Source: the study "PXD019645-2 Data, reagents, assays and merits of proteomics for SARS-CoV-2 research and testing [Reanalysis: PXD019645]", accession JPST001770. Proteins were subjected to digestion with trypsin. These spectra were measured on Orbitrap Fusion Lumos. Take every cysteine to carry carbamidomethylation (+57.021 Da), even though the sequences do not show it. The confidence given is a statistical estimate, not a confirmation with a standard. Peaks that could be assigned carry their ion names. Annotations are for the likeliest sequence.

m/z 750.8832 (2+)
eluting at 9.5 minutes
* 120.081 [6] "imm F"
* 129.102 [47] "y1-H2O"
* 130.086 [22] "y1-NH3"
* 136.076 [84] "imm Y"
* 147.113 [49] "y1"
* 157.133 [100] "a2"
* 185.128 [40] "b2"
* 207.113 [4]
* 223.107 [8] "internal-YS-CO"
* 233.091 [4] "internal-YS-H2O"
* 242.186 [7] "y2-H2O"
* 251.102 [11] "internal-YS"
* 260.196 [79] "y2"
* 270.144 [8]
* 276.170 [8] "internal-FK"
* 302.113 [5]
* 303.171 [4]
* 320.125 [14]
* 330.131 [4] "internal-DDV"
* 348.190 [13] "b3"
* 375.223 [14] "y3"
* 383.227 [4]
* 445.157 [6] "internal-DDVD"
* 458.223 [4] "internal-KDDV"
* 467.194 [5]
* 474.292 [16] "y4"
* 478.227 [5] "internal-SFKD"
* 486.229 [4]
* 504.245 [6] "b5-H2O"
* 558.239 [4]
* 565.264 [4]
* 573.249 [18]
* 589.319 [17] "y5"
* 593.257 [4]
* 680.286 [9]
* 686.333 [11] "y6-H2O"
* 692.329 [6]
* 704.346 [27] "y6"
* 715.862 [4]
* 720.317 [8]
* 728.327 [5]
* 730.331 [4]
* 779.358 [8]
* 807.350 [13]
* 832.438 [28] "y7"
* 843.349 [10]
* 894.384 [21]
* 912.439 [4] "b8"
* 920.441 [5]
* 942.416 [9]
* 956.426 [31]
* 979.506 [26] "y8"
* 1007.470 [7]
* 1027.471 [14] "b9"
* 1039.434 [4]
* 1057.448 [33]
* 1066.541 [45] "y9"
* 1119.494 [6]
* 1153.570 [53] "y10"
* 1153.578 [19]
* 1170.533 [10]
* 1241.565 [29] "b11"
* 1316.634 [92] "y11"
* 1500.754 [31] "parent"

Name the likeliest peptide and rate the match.
AIYSSFKDDVDLK (99%)

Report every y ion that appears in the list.
y1, y2, y3, y4, y5, y6, y7, y8, y9, y10 and y11.

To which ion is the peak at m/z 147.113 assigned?
The annotation at m/z 147.113 is y1, which stands for the last residue (K), charge 1+.

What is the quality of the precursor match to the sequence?
m/z calculated: 750.8827. Resulting error: +0.7 ppm.

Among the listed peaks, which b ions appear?
b2, b3, b8, b9 and b11.